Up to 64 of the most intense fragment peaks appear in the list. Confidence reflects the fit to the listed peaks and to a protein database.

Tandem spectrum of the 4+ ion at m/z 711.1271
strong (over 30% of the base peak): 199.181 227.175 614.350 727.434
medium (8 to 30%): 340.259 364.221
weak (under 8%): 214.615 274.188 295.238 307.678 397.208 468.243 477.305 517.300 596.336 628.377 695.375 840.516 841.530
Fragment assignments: {"274.188": "y2 +VR", "628.377": "y5 +PKE"}
Likeliest peptide: IVDQIRPDRQTLM[+15.9949]WSATWPKEVR
ID confidence: tentative
Other contenders: -

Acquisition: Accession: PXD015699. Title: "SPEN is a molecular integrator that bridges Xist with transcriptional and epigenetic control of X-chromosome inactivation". Biological source: Mus musculus. The sample: material: nuclear extract; extract: GFP-trap immunoprecipitate. The protease here was trypsin. MS instrument: Q Exactive HF-X | fragmentation: HCD.